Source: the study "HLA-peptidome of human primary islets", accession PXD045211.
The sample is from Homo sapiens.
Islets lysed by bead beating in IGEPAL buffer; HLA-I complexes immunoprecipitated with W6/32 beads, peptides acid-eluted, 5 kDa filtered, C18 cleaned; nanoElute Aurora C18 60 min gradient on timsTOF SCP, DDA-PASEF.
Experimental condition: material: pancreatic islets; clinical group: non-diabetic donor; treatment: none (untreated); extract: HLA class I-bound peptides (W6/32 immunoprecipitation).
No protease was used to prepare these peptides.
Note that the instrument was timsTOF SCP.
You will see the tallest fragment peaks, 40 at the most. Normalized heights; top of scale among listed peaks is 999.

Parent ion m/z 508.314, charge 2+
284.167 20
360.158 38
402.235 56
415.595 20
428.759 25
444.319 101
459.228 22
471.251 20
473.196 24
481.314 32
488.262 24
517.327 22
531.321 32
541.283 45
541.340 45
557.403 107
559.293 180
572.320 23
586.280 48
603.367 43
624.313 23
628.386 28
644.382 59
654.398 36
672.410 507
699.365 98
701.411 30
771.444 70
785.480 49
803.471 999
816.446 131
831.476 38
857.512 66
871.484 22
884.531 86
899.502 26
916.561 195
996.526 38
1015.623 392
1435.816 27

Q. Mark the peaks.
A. {"444.319": "y4+", "557.403": "y5+ +L", "803.471": "y7+ +MD", "402.235": "y7++", "916.561": "y8+ +L", "459.228": "b4+", "771.444": "b7+ +LKA", "884.531": "b8+ +L", "1015.623": "p+", "360.158": "int LMD", "488.262": "int MDLK"}

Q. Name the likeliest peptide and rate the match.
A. VLMDLKALL
Certainty: very strong

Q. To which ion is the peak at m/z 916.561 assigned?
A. The signal at m/z 916.561 is annotated y8+: the last 8 residues (LMDLKALL), charge 1+.